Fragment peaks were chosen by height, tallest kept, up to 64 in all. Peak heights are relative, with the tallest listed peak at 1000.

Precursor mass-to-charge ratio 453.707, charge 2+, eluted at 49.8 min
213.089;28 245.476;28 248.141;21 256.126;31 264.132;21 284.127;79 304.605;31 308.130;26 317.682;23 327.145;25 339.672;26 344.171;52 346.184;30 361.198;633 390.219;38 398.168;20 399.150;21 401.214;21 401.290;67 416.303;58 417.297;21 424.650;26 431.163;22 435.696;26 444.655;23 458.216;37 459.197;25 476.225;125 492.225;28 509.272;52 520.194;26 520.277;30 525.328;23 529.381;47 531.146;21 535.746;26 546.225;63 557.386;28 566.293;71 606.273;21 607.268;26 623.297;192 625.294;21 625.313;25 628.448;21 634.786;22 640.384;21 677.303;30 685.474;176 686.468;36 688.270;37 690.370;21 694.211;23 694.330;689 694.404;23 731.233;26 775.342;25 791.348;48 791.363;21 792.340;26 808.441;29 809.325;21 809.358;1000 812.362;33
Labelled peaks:
361.20 y_2
476.23 y_3
623.30 y_4
694.33 y_5
809.36 y_6
213.09 b_2
284.13 b_3
546.23 b_5
344.17 y_2-NH3
458.22 y_3-H2O
459.20 y_3-NH3
606.27 y_4-NH3
677.30 y_5-NH3
791.35 y_6-H2O
792.34 y_6-NH3
256.13 a_3
Leading candidate: PDAFDWR
Assignment confidence: 99%
Alternatives: n/a
Mods: none | Calculated monoisotopic mass: 905.4032 Da | Matched intensity: 67%

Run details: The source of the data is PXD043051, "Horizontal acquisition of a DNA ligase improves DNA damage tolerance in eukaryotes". Derived from Adineta vaga. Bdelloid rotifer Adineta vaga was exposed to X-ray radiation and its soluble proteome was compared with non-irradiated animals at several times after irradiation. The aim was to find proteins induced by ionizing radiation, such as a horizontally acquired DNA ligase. Conditions of this sample: material: whole animal soluble protein extract. The sample was digested using trypsin. What were the spectra measured on? timsTOF Pro.